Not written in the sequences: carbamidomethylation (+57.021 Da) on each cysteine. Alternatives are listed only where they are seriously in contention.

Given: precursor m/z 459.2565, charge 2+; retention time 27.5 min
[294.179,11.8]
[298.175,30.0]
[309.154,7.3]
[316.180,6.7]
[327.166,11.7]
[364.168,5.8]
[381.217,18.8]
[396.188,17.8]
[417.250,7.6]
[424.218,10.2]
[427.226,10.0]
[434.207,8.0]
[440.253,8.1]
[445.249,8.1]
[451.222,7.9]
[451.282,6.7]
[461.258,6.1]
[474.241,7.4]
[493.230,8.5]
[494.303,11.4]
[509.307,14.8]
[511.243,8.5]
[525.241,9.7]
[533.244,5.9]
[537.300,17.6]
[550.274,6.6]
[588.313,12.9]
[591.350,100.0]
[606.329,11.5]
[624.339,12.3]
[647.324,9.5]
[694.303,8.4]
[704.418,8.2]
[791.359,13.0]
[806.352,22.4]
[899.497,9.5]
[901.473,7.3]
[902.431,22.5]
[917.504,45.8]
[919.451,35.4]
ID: (-17.03)-QSKPLSFK (95%)
PTMs: cyclisation to pyroglutamate on the N-terminus; Share of listed intensity explained: 51%; Cleavages seen: 4 of 7; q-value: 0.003; Precursor neutral mass: 916.498 Da
Peaks accounted for:
294.179	y2
298.175	internal PLS
309.154	b3-H2O
327.166	b3
381.217	y3
424.218	b4
494.303	y4
509.307	a5
537.300	b5
591.350	y5
606.329	b6-H2O
624.339	b6
917.504	parent

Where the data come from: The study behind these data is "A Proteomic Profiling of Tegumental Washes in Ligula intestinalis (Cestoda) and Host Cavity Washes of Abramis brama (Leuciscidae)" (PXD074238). Conditions of this sample: extract: PBS wash with protease inhibitors. Digest: trypsin. Note that the instrument was timsTOF Pro.